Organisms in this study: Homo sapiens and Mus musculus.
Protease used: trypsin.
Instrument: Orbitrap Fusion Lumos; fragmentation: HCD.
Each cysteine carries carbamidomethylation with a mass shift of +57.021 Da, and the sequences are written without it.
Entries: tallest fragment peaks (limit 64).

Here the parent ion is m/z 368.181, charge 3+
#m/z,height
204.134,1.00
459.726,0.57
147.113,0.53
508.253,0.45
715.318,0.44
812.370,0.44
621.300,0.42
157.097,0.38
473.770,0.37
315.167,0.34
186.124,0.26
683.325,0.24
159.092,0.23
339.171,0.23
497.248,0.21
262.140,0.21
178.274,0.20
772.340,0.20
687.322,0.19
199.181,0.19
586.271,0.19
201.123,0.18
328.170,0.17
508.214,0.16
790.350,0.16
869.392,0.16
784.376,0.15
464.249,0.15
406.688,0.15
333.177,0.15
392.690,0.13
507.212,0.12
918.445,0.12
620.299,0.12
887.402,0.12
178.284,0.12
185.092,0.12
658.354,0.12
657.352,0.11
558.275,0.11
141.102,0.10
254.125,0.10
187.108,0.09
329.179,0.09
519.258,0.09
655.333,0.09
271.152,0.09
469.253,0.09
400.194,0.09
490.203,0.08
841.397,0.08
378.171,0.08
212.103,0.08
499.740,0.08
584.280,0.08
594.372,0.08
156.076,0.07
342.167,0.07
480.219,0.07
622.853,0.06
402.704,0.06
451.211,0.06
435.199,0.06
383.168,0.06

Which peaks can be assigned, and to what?
147.113 is y1 +K, 204.134 is y2 +G, 333.177 is y3 +E, 519.258 is y4 +W, 402.704 is y6 2+ +RE, 918.445 is y7 +N, 459.726 is y7 2+, 508.253 is y8 2+ +P, 339.171 is y8 3+, 185.092 is b2 +SP, 584.280 is b5 +NRE, 186.124 is y2-H2O, 187.108 is y2-NH3, 315.167 is y3-H2O, 451.211 is y7-NH3 2+, 499.740 is y8-NH3 2+, 157.097 is a2, 400.194 is internal NRE, 497.248 is internal PNRE, 586.271 is internal NREW, 683.325 is internal PNREW, 812.370 is internal PNREWE, 159.092 is imm. W

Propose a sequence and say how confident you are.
{"SPNREWEGK": "99%"}